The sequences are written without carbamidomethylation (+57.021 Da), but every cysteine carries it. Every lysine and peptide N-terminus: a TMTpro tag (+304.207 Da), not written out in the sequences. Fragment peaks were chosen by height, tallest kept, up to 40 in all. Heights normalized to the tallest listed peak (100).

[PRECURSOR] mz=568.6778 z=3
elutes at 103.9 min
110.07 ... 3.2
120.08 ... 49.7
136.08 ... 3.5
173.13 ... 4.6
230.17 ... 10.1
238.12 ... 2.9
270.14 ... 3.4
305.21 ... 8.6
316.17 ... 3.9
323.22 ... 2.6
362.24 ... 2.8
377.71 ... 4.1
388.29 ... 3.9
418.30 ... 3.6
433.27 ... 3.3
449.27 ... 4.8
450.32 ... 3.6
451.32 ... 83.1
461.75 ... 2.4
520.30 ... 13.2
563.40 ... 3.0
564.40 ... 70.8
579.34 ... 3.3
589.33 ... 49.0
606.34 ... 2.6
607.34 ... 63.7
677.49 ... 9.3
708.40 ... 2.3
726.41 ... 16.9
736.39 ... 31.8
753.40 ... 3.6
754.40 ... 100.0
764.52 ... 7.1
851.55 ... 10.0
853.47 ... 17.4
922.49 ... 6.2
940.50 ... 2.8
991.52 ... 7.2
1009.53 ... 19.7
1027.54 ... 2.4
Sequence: GSASFVSSLLK
Estimated confidence: near certain, 99%
Mods: only the fixed ones
Mass error: +0.1 ppm
Backbone bonds with an ion: 10 of 10
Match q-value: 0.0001
From protein: CDKN2A-interacting protein (Cdkn2aip, Q8BI72)
Residues: 233-243
Protein's organism: Mus musculus
Observed mass: 1703.012 Da
Order taken from the database: none
Fragment annotation: 451.32 -> y1+; 564.40 -> y2+; 677.49 -> y3+; 764.52 -> y4+; 851.55 -> y5+; 362.24 -> b1+; 449.27 -> b2+; 520.30 -> b3+; 607.34 -> b4+; 754.40 -> b5+; 853.47 -> b6+; 940.50 -> b7+; 1027.54 -> b8+; 589.33 -> b4-H2O+; 736.39 -> b5-H2O+; 922.49 -> b7-H2O+; 1009.53 -> b8-H2O+; 579.34 -> a4+; 726.41 -> a5+; 120.08 -> F immonium; 305.21 -> whole tag

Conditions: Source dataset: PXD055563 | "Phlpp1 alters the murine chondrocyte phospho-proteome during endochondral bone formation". The origin of the sample is Mus musculus. Sample conditions: material: chondrocytes; extract: total protein (unenriched); fraction: 08. The digesting enzyme was trypsin. Instrument of acquisition: Orbitrap Fusion Lumos.